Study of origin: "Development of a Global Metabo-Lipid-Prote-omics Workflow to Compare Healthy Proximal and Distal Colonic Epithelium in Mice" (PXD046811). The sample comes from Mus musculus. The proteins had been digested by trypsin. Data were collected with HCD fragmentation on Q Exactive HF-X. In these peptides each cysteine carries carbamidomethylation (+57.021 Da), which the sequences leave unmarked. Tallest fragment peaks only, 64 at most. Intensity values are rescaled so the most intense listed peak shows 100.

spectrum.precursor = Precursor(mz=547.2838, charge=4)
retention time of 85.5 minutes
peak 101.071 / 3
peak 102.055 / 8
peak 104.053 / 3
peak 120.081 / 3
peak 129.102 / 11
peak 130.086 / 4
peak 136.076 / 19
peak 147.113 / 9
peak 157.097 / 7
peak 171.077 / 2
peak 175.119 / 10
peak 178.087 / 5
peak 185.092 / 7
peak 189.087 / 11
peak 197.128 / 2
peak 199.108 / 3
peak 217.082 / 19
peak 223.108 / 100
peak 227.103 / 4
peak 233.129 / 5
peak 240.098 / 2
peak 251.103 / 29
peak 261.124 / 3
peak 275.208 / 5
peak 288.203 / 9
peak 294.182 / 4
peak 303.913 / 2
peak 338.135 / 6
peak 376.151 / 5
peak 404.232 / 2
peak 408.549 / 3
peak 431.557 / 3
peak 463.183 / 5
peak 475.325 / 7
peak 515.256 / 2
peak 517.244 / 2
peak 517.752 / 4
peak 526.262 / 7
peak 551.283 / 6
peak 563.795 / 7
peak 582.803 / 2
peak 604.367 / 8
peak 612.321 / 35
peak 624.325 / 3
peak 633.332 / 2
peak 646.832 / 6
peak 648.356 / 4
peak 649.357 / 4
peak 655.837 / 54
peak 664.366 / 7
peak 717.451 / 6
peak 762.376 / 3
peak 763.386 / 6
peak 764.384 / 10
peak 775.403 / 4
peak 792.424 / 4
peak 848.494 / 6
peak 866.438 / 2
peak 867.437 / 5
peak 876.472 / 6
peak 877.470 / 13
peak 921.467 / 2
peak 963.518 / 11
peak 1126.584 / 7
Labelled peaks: [(147.11, "y(1) +K"), (294.18, "y(2) +F"), (551.28, "y(4) +EQ"), (664.37, "y(5) +L"), (792.42, "y(6) +Q"), (921.47, "y(7) +E"), (526.26, "b(9)++"), (582.80, "b(10)++ +L"), (633.33, "b(11)++ +T"), (129.10, "y(1)-H2O"), (130.09, "y(1)-NH3"), (404.23, "y(3)-H2O"), (775.40, "y(6)-NH3"), (120.08, "b(2)-H2O++"), (517.75, "b(9)-NH3++"), (624.33, "b(11)-H2O++"), (101.07, "a(1)"), (102.06, "immonium E")]
Likeliest peptide: QKHTQAVEELTEQLEQFK (prob. 90%)
Modifications: none
Monoisotopic mass: 2185.1015 Da
Mass error: +2.1 ppm
Explained intensity: 15%
Bond coverage: 8 of 17
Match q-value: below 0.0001
Protein: Myosin-11 (Myh11, O08638)
Protein positions: 1199-1216
Residues whose order the peaks leave open: Q1-E9, E15-Q16